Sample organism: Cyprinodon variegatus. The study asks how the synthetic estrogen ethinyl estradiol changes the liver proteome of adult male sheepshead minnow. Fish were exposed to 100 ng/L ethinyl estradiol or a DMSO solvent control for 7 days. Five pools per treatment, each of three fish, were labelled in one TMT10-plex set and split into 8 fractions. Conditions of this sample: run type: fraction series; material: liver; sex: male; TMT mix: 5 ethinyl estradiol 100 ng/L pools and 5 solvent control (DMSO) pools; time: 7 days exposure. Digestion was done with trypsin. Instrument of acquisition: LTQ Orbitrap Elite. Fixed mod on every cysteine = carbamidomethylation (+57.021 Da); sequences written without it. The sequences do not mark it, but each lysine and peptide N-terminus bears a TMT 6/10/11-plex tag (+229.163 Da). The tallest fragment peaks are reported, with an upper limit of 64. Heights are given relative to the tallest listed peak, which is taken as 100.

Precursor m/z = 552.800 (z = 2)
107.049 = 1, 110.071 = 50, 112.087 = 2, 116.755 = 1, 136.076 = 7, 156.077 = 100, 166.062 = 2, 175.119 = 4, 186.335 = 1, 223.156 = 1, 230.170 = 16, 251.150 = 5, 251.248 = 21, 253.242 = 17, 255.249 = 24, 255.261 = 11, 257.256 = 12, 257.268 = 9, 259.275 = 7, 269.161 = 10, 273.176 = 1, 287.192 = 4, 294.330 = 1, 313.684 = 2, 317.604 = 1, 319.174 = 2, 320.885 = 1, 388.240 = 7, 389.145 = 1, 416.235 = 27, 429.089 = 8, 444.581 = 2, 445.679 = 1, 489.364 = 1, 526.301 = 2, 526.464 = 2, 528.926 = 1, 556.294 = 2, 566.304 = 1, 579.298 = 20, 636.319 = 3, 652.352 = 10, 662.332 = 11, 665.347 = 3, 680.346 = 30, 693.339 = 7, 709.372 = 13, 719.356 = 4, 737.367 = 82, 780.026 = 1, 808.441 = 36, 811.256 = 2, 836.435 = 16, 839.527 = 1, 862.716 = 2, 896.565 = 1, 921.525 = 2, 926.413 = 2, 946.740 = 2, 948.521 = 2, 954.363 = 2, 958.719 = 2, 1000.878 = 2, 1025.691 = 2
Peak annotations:
| m/z | ion |
|---|---|
| 156.077 | y1 |
| 269.161 | y2 |
| 526.301 | y5 |
| 287.192 | b1 |
| 416.235 | b2 |
| 579.298 | b3 |
| 680.346 | b4 |
| 737.367 | b5 |
| 836.435 | b6 |
| 251.150 | y2-H2O |
| 662.332 | b4-H2O |
| 719.356 | b5-H2O |
| 388.240 | a2 |
| 652.352 | a4 |
| 709.372 | a5 |
| 808.441 | a6 |
| 110.071 | immonium H |
| 136.076 | immonium Y |
| 230.170 | cleaved tag |
Top candidate: GEYTGVLH
Match confidence: 99%
PTMs: only the fixed ones | Formula: C47[13C]4H78N11[15N]O15 | Monoisotopic mass: 1103.5814 Da | Cleavages seen: 7 of 7 | Source protein: Mitochondrial dicarboxylate carrier (A0A3Q2D7N2) | Neutral mass: 1103.585 Da | Cleavage: one end was not made by the enzyme | Residues whose order the peaks leave open: none